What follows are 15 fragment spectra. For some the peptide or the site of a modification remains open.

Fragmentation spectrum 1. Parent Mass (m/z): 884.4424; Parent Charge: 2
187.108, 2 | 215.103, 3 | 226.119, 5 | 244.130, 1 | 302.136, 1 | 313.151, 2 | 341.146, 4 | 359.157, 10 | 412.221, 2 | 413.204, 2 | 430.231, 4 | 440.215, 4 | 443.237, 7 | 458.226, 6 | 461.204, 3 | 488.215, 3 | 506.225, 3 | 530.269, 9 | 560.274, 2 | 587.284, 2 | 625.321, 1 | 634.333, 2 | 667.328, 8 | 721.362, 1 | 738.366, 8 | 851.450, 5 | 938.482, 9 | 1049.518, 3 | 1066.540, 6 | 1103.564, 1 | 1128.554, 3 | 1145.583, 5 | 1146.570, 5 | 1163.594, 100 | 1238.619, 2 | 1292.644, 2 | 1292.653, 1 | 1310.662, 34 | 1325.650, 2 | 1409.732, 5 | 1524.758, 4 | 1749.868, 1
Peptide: GSVDVFPQSLAHSPNGR
Reliability: 0.99
Marked peaks: 1163.594 y11, 1310.662 y12, 359.157 b4, 938.482 y9, 530.269 y5, 667.328 y6, 738.366 y7, 443.237 y4, 1066.540 y10, 458.226 b5, 226.119 b3-H2O, 1146.570 y11-NH3, 1145.583 y11-H2O, 851.450 y8, 1409.732 y13, 1524.758 y14, 341.146 b4-H2O, 440.215 b5-H2O, 430.231 a5, 215.103 internal VD, 1049.518 y10-NH3, 313.151 internal PQS, 1238.619 b12, 1325.650 b13, 187.108 internal SV, 634.333 internal PQSLAH, 587.284 b6-H2O, 302.136 internal SVD, 244.130 b3, 1292.653 y12-H2O

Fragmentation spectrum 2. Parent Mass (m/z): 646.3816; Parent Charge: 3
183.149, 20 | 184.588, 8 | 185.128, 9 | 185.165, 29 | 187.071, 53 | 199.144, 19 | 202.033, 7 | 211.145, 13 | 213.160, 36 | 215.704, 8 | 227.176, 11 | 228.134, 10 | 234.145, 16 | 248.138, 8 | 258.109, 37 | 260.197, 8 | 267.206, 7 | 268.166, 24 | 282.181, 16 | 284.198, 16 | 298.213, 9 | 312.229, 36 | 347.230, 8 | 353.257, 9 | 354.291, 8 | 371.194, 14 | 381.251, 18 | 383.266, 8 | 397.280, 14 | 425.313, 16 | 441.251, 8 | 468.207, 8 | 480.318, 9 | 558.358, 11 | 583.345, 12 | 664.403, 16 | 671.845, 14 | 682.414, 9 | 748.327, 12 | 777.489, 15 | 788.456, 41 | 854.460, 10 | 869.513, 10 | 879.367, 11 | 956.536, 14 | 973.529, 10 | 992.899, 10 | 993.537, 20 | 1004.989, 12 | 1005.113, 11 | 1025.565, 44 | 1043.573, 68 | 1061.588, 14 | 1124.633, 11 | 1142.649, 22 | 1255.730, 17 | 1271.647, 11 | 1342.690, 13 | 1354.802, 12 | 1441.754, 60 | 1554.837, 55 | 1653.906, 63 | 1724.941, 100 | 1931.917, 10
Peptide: GEALLVVLVSS(-h2o)VTEANIIK
Reliability: 0.75
Lower-ranked matches: GEALLVVLVS(-h2o)SVTEANIIK (prob. 0.10)
Marked peaks, assuming the first: 1043.573 y10, 187.071 b2, 1025.565 y10-H2O, 788.456 y7, 258.109 b3, 312.229 internal LVV, 1142.649 y11, 1255.730 y12, 425.313 internal LLVV, 664.403 b7-H2O, 777.489 b8-H2O, 371.194 b4, 397.280 internal ALLV, 956.536 y9, 583.345 b6, 1354.802 y13, 1124.633 y11-H2O, 558.358 y5, 869.513 y8-H2O, 682.414 b7, 298.213 internal ALL, 260.197 y2

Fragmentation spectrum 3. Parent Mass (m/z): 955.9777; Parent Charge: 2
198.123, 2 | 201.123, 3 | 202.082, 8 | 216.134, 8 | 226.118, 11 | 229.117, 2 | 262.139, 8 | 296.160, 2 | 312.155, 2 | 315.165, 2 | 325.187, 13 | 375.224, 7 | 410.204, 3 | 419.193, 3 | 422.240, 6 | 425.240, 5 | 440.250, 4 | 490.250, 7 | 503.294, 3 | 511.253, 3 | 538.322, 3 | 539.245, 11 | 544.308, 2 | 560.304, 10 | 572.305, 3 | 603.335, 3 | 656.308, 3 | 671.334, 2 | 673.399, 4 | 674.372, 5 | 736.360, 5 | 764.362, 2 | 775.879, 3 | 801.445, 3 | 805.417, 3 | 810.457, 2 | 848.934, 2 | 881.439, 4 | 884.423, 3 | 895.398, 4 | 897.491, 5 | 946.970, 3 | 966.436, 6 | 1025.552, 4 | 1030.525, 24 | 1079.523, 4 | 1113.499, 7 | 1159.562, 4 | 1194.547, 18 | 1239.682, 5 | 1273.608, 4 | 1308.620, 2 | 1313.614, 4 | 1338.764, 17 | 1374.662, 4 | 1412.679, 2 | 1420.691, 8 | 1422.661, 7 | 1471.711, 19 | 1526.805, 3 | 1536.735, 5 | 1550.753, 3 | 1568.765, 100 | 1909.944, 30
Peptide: (fo)-VSKPPTNEPQMALDLDK
Reliability: 0.85
Marked peaks: 1568.765 y14, 1030.525 y9, 1471.711 y13, 325.187 b3-H2O, 539.245 internal PPTNE, 226.118 internal PQ, 216.134 internal SK, 262.139 y2, 375.224 y3, 490.250 y4, 422.240 b4-H2O, 1536.735 b14, 736.360 y13++, 674.372 y6, 1374.662 y12, 881.439 b8, 440.250 b4, 1273.608 y11, 1159.562 y10, 603.335 y5, 656.308 internal PQMALD, 805.417 y7, 201.123 internal LD-CO, 1550.753 y14-H2O, 775.879 y14-H2O++, 946.970 p-H2O++, 410.204 internal PPTN, 229.117 internal LD, 296.160 internal PPT, 848.934 y15++, 1308.620 b12, 198.123 internal PQ-CO

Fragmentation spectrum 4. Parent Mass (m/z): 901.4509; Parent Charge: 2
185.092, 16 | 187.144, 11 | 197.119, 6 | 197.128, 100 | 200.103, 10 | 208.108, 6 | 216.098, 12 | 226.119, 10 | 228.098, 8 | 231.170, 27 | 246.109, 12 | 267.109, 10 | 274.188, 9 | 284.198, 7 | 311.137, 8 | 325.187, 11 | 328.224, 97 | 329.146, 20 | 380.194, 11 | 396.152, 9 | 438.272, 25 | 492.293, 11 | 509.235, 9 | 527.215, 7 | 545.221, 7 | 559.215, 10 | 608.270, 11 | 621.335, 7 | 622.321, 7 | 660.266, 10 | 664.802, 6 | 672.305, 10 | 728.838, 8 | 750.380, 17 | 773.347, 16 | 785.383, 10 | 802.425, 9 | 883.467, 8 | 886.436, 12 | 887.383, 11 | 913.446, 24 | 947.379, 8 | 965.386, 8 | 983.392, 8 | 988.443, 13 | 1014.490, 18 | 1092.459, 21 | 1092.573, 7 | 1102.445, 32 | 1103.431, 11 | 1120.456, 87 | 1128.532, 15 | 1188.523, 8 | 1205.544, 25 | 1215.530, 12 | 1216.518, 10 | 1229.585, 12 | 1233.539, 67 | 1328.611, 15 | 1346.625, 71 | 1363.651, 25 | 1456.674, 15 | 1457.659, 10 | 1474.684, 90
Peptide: SGTTNTYEEHILQPVL
Reliability: 0.90
Marked peaks: 197.128 internal PV, 328.224 y3, 1474.684 b13, 1120.456 b10, 1346.625 b12, 1233.539 b11, 1102.445 b10-H2O, 231.170 y2, 438.272 y4-H2O, 1205.544 a11, 1092.459 a10, 329.146 b4-H2O, 1328.611 b12-H2O, 1456.674 b13-H2O, 1215.530 b11-H2O, 246.109 b3, 216.098 internal TN, 492.293 internal HILQ, 380.194 internal EHI, 325.187 internal QPV, 1103.431 b10-NH3, 608.270 b11-H2O++, 1457.659 b13-NH3, 1216.518 b11-NH3, 559.215 internal YEEH, 226.119 internal QP, 267.109 internal EH, 509.235 internal EEHI, 396.152 internal EEH, 965.386 b9-H2O, 983.392 b9, 228.098 b3-H2O, 728.838 b13-H2O++, 545.221 b6-NH3

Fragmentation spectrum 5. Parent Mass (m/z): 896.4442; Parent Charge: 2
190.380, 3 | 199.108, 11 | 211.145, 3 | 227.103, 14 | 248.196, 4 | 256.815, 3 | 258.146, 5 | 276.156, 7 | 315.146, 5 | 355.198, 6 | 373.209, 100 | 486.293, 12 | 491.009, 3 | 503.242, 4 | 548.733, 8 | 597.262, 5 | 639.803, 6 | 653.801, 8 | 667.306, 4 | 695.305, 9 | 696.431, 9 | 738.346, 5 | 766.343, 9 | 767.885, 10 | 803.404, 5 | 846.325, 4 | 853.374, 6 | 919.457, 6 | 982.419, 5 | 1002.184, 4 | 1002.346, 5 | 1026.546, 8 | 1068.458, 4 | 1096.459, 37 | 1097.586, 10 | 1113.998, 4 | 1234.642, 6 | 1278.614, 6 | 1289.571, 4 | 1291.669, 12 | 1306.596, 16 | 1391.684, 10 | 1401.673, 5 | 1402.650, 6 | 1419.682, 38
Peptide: WAGWGHASENPLLPEK
Reliability: 0.99
Marked peaks: 373.209 y3, 1419.682 b13, 1096.459 b10, 1306.596 b12, 227.103 internal PE, 486.293 y4, 1291.669 y12, 199.108 internal PE-CO, 767.885 y14++, 1391.684 a13, 1097.586 y10, 766.343 b7, 695.305 b6, 696.431 y6, 548.733 b10++, 653.801 b12++, 1026.546 y9, 276.156 y2, 1402.650 b13-NH3, 1234.642 y11, 355.198 y3-H2O, 853.374 b8, 258.146 y2-H2O, 1401.673 b13-H2O, 738.346 a7, 597.262 b11++, 982.419 b9, 315.146 b3, 803.404 y15++, 1289.571 b12-NH3, 211.145 internal PL

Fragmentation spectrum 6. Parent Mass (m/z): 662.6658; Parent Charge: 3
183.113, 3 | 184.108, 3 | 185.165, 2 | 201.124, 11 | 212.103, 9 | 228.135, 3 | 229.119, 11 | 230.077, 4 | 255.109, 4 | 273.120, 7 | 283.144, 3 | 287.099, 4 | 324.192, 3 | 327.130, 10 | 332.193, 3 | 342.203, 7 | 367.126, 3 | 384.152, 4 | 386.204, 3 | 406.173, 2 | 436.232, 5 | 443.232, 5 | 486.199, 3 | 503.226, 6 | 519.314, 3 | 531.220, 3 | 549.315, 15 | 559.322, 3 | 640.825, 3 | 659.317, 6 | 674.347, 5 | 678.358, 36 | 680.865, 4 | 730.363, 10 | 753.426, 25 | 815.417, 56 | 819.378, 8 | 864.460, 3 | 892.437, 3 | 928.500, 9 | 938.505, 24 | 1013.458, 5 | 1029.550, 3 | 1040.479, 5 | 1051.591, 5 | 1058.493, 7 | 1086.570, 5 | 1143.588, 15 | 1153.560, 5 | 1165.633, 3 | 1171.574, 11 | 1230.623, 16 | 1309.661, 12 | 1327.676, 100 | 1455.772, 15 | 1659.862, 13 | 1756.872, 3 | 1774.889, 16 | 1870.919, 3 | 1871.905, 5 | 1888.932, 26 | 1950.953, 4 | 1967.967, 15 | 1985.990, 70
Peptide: PNDGFKPSGGTLHELNFR
Reliability: 0.99
Marked peaks: 1327.676 y12, 1985.990 p, 815.417 y6, 678.358 y5, 1888.932 y17, 1774.889 y16, 1230.623 y11, 1455.772 y13, 549.315 y4, 1143.588 y10, 1659.862 y15, 1309.661 y12-H2O, 1171.574 b12, 327.130 b3, 928.500 y7, 212.103 b2, 1058.493 b11, 503.226 a5, 659.317 b6, 436.232 y3, 1153.560 b12-H2O, 1040.479 b11-H2O, 1871.905 y17-NH3, 1086.570 y9, 384.152 b4, 230.077 internal ND, 287.099 internal NDG, 531.220 b5, 1870.919 y17-H2O, 184.108 a2, 228.135 internal LN, 1756.872 y16-H2O, 367.126 b4-NH3, 1029.550 y8

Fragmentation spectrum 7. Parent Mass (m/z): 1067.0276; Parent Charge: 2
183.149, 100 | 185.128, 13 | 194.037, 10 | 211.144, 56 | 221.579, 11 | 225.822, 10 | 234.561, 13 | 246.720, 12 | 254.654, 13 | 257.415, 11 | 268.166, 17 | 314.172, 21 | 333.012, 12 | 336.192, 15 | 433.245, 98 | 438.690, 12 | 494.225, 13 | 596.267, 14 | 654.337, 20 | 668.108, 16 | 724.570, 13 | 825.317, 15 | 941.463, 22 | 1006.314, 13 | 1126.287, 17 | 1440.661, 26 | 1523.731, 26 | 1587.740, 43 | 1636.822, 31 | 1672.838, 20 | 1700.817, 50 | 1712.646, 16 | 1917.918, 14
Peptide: AIEM(ox)EGLTWGAHQFIPIGF
Reliability: 0.90
Marked peaks: 433.245 y4, 1700.817 b15, 1587.740 b14, 1636.822 b15-CH4SO, 1523.731 b14-CH4SO, 1440.661 b13, 314.172 b3, 1672.838 y15, 268.166 internal PIG, 336.192 y3, 185.128 b2

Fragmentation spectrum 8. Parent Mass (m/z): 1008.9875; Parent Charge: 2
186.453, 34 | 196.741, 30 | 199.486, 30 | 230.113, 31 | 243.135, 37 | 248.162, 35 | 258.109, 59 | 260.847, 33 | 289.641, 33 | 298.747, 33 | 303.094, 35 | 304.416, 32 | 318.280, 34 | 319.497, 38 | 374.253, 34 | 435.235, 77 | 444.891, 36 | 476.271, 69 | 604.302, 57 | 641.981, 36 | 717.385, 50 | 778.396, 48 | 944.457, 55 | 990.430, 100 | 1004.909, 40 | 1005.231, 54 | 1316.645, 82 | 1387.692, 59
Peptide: QELEEASQQQQLQQNSK as its M+1 isotope
Reliability: 0.90
Marked peaks: 1316.645 y11, 1387.692 y12, 258.109 b2, 604.302 y5, 944.457 y16++, 717.385 y6, 230.113 a2

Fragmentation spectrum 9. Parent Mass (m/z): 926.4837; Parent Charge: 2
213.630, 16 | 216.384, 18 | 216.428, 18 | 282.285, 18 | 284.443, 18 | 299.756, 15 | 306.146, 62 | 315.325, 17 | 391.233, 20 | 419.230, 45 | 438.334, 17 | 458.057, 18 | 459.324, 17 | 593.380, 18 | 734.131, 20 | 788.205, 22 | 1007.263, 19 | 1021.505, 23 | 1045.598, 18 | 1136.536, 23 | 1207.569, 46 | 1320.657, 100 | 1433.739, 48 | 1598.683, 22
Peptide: YAALILADSEIEISSEK
Reliability: 0.90
Marked peaks: 1320.657 y12, 306.146 b3, 1433.739 y13, 1207.569 y11, 419.230 b4, 1136.536 y10, 1021.505 y9, 391.233 a4

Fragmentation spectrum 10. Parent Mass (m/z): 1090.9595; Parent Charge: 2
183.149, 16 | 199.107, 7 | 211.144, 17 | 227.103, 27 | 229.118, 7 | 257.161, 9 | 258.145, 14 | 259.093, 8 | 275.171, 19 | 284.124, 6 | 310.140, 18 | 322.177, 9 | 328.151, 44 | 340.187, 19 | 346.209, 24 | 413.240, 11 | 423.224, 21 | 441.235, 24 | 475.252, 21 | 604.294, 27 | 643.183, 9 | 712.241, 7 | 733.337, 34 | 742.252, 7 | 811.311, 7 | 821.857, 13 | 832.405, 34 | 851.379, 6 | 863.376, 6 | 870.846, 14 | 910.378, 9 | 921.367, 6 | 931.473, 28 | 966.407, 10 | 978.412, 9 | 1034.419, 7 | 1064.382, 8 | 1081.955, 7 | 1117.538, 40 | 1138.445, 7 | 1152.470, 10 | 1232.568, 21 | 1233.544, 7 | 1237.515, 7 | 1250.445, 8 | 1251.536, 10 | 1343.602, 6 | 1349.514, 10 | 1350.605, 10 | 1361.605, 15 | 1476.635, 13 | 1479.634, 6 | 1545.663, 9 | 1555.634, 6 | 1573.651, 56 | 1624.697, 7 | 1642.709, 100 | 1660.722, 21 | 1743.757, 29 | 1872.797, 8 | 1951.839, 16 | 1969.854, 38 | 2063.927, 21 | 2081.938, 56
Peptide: LPETPS(ph)DEDGEVVEEEAQK
Reliability: 0.99
Marked peaks: 1642.709 y15-H3PO4, 328.151 internal PET, 1117.538 y10, 1969.854 y18-H3PO4, 832.405 y7, 733.337 y6, 1743.757 y16-H3PO4, 931.473 y8, 227.103 internal PE, 604.294 y5, 346.209 y3, 441.235 b4, 423.224 b4-H2O, 1232.568 y11, 475.252 y4, 340.187 b3, 275.171 y2, 310.140 internal PET-H2O, 211.144 b2, 183.149 a2, 1361.605 y12, 870.846 y15++, 258.145 y2-NH3, 821.857 y15-H3PO4++, 1476.635 y13, 413.240 a4, 1349.514 b12, 966.407 b9-H3PO4, 1251.536 b12-H3PO4, 1350.605 b13-H3PO4, 1152.470 b11-H3PO4, 1545.663 y14-H3PO4, 257.161 y2-H2O, 322.177 b3-H2O, 1064.382 b9, 259.093 internal EE, 1872.797 y17-H3PO4, 1250.445 b11, 229.118 internal EV, 199.107 internal TP, 1034.419 y18++, 1081.955 p-H2O++, 1343.602 y12-H2O, 921.367 y16++, 851.379 b8-H3PO4

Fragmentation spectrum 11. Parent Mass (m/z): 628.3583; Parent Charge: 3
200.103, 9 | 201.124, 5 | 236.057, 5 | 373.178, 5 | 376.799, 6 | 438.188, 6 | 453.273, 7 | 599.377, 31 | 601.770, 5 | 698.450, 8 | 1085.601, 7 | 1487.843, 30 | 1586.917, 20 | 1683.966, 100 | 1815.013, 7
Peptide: AGAPVDALINQIVPLLEK and a sodium ion in place of a proton (+21.982 Da), position not fixed by the fragments
Reliability: 0.40
Marked peaks: 1683.966 y15, 599.377 y5, 1487.843 y13, 1586.917 y14, 200.103 b3, 698.450 y6, 453.273 internal PLLE

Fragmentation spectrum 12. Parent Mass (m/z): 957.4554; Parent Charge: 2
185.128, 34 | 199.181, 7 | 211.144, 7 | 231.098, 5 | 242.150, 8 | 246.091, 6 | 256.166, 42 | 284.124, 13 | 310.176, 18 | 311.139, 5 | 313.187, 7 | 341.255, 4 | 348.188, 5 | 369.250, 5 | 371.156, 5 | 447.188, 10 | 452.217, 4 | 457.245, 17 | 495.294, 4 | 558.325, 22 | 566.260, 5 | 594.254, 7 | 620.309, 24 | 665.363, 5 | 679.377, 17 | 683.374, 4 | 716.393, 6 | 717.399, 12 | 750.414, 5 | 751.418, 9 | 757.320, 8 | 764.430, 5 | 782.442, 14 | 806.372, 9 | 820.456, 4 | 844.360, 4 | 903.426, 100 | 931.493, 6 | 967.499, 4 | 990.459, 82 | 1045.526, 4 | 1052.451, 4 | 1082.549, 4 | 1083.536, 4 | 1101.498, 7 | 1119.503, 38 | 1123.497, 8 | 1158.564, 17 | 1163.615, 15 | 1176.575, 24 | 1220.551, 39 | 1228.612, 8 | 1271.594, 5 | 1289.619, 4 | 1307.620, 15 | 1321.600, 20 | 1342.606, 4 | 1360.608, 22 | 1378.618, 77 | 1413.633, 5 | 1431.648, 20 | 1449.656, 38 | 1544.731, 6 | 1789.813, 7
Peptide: ALALGSSTVMMGGM(ox)LAGTTE
Reliability: 0.85
Marked peaks: 256.166 b3, 185.128 b2, 1176.575 b13, 1158.564 b13-H2O, 782.442 b9-H2O, 931.493 b10, 369.250 b4, 231.098 y2-H2O, 341.255 a4, 683.374 b8-H2O, 495.294 b6-H2O

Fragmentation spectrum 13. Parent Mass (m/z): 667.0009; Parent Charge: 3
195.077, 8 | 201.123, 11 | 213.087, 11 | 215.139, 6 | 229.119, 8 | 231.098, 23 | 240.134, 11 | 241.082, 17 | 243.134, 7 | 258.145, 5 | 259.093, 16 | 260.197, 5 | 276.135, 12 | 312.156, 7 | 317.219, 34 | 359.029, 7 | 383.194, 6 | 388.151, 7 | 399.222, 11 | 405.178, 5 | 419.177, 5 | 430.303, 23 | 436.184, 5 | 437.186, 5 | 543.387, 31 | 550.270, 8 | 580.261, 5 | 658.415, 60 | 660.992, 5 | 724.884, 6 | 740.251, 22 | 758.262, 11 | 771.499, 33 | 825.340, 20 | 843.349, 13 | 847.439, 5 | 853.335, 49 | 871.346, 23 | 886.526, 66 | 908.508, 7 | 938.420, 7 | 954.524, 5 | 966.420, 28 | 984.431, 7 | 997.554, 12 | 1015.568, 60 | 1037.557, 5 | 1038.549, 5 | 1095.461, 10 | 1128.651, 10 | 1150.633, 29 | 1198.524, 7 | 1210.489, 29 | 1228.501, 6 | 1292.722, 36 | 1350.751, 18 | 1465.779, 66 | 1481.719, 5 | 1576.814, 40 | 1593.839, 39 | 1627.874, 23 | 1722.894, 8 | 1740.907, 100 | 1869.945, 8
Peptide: EEFQDSILEDLDLLGIK and a sodium ion in place of a proton (+21.982 Da), position not fixed by the fragments
Reliability: 0.90
Marked peaks: 1740.907 y15, 886.526 y8, 1465.779 y13, 1015.568 y9, 658.415 y6, 853.335 b7-H2O, 1576.814 y14-NH3, 1593.839 y14, 317.219 y3, 771.499 y7, 543.387 y5, 1210.489 b10-H2O, 966.420 b8-H2O, 231.098 a2, 430.303 y4, 871.346 b7, 740.251 b6-H2O, 241.082 b2-H2O, 259.093 b2, 843.349 a7, 997.554 y9-H2O, 276.135 internal FQ, 201.123 internal SI, 758.262 b6, 399.222 internal DLLG, 1095.461 b9-H2O, 1128.651 y10, 229.119 internal DL, 1869.945 y16, 1722.894 y15-H2O, 984.431 b8, 388.151 b3-H2O, 243.134 internal LE, 215.139 internal LE-CO, 1228.501 b10, 724.884 y13-NH3++, 405.178 internal EFQ, 260.197 y2

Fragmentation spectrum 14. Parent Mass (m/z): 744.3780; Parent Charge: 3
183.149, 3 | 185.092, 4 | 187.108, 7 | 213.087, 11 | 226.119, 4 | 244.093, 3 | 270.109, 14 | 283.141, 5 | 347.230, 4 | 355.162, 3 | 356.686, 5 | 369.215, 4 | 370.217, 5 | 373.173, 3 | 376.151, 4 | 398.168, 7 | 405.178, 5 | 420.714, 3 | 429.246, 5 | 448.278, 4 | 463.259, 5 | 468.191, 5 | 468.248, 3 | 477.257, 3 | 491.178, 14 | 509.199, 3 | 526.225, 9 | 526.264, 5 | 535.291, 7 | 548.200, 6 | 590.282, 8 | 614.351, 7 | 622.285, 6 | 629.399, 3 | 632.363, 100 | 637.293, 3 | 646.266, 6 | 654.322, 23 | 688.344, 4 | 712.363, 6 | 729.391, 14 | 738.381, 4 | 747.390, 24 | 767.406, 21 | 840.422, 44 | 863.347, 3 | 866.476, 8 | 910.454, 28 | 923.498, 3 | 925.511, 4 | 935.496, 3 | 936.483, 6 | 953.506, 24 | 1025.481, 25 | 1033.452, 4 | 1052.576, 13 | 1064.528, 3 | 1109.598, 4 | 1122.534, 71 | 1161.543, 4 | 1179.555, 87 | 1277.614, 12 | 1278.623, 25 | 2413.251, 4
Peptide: SVKPANDQLVGPDYDPSTSIK
Reliability: 0.99
Marked peaks: 632.363 y6, 1179.555 y11, 1122.534 y10, 840.422 b8, 910.454 y8, 1025.481 y9, 1278.623 y12, 747.390 y7, 953.506 b9, 270.109 internal GPD, 491.178 internal PDYD, 1052.576 b10, 213.087 internal PD, 526.225 internal PANDQ, 590.282 y11++, 398.168 internal PAND, 187.108 b2, 614.351 y6-H2O, 712.363 b7, 936.483 b9-NH3, 283.141 internal PAN, 356.686 b7++, 1109.598 b11, 185.092 internal PS, 925.511 a9, 448.278 y4, 738.381 p-H2O+++, 1161.543 y11-H2O, 347.230 y3, 376.151 internal PDY, 477.257 b9++, 935.496 b9-H2O, 244.093 internal DQ, 468.248 b9-H2O++, 420.714 b8++, 373.173 internal PSTS

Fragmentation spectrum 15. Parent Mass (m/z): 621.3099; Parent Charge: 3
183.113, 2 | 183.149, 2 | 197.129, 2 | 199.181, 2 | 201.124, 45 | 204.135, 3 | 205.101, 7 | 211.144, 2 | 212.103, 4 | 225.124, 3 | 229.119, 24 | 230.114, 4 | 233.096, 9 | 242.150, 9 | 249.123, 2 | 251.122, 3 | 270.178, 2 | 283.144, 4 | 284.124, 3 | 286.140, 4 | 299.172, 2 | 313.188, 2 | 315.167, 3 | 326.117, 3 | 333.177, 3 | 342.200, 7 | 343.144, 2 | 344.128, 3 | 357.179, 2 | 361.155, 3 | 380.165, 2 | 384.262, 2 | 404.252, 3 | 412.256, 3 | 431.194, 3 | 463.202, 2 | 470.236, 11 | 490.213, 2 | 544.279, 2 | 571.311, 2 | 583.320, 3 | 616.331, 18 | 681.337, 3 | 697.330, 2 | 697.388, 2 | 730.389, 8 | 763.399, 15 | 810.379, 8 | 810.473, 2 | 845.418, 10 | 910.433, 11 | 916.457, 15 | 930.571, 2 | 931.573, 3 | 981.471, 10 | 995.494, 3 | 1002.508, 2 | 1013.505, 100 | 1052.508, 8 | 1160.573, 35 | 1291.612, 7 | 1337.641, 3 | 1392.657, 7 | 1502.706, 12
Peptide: DLLQTMFPADFIHEGK
Reliability: 0.75
Marked peaks: 1013.505 y9, 201.124 a2, 1160.573 y10, 229.119 b2, 916.457 y8, 1502.706 y13-H2O, 470.236 y4, 845.418 y7, 233.096 internal TM, 242.150 internal LQ, 730.389 y6, 1291.612 y11, 342.200 b3, 205.101 internal TM-CO, 1392.657 y12, 212.103 internal QT-H2O, 230.114 internal QT, 995.494 y9-H2O, 284.124 internal PAD, 431.194 internal FPAD, 583.320 y5, 681.337 internal PADFIH, 204.135 y2, 315.167 y3-H2O, 361.155 internal QTM, 333.177 y3, 343.144 internal QTM-H2O, 571.311 b5, 380.165 internal TMF, 544.279 internal PADFI

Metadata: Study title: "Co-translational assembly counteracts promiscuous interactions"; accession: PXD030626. Sample species: Saccharomyces cerevisiae. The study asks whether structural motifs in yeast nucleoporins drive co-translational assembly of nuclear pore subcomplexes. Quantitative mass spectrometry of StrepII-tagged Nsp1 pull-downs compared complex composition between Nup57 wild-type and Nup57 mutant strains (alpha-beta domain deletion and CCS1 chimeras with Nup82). The digest was prepared with trypsin. Data acquired on Orbitrap Fusion Lumos. The peak lists were processed by MaxQuant, which moves fragments of known charge to their 1+ m/z.